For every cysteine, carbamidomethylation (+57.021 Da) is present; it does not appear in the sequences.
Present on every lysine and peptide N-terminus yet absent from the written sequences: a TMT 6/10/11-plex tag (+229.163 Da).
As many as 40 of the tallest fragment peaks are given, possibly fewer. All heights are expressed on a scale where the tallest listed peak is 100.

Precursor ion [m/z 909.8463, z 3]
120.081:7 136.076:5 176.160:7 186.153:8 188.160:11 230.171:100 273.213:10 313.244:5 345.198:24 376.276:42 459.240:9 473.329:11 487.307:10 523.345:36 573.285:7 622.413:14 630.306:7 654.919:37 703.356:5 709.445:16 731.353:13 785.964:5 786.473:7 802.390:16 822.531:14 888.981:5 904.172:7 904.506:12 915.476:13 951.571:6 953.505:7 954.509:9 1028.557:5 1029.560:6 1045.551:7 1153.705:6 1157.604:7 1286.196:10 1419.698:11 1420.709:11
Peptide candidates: {"DNNGTALLEFDKELSVFK": "secure, 99%"}
Modifications: only the fixed ones
Precursor error: +2.6 ppm
Matched intensity: 84%
Bond coverage: 16 of 17
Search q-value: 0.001
Source protein: Inositol polyphosphate-5-phosphatase A (Inpp5a, Q7TNC9)
Residues: 296-313
Protein's organism: Mus musculus
Explained peaks:
120.081 7 immonium F
136.076 5 none
176.160 7 none
186.153 8 none
188.160 11 none
230.171 100 whole tag
273.213 10 none
313.244 5 none
345.198 24 b1
376.276 42 y1
459.240 9 b2
473.329 11 none
487.307 10 int KE
523.345 36 y2
573.285 7 b3
622.413 14 y3
630.306 7 b4
654.919 37 y7^2
703.356 5 a5
709.445 16 y4
731.353 13 b5
785.964 5 y9^2
786.473 7 y9^2 isotope
802.390 16 b6
822.531 14 y5
888.981 5 b12^2
904.172 7 parent-NH3^3
904.506 12 parent-NH3^3 isotope
915.476 13 b7
951.571 6 y6
953.505 7 b13^2
954.509 9 none
1028.557 5 b8
1029.560 6 b8 isotope
1045.551 7 none
1153.705 6 none
1157.604 7 b9
1286.196 10 none
1419.698 11 b11
1420.709 11 b11 isotope

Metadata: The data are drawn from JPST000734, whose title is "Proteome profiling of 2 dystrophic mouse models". Sample organism: Mus musculus. Conditions of this sample: strain: C57BL/6 background; material: tibialis anterior muscle; health: mixed: healthy and Duchenne muscular dystrophy models; time: 80 weeks of age; multiplexed genotypes: wild type, mdx, mdx52 (3 mice each); fraction: IEF fraction 36. For digestion, trypsin was used. Instrument = Q Exactive; fragmentation = HCD.